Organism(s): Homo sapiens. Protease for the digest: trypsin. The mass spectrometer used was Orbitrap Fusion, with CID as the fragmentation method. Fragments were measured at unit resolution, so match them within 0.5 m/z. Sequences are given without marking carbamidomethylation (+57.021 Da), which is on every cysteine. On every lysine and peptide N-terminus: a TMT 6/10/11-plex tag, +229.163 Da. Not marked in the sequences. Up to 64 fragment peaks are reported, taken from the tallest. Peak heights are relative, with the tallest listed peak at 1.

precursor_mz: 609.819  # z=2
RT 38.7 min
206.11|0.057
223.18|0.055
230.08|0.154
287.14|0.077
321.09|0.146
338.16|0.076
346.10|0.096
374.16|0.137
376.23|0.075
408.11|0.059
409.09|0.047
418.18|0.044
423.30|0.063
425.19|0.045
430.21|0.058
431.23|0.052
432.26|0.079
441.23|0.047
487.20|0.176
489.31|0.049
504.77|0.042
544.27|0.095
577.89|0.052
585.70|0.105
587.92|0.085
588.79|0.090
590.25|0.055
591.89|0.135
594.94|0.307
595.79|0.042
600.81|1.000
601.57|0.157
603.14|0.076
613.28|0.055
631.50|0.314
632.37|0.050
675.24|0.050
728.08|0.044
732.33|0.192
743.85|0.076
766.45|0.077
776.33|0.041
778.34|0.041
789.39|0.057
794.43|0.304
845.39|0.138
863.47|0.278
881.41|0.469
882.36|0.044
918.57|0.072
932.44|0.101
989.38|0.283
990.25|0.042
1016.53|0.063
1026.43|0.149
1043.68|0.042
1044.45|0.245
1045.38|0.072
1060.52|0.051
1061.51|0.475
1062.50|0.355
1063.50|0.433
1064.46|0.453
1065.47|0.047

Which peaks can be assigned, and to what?
m/z 338.16: y2 +YR
m/z 425.19: y3 +S
m/z 675.24: y5 +SY
m/z 732.33: y6 +G
m/z 845.39: y7 +L
m/z 423.30: y7(2+)
m/z 932.44: y8 +S
m/z 287.14: b1 +G
m/z 374.16: b2 +S
m/z 487.20: b3 +L
m/z 544.27: b4 +G
m/z 631.50: b5 +S
m/z 794.43: b6 +Y
m/z 881.41: b7 +S
m/z 1044.45: b8 +Y
m/z 321.09: y2-NH3
m/z 408.11: y3-NH3
m/z 613.28: b5-H2O
m/z 776.33: b6-H2O
m/z 863.47: b7-H2O
m/z 1026.43: b8-H2O
m/z 346.10: a2
m/z 1016.53: a8
m/z 600.81: precursor-H2O(2+)
m/z 632.37: b5 isotope
m/z 882.36: b7 isotope
m/z 1045.38: b8 isotope

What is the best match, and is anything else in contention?
GSLGSYSYR, very strong, 99%

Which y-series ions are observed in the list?
y2, y3, y5, y6, y7 and y8.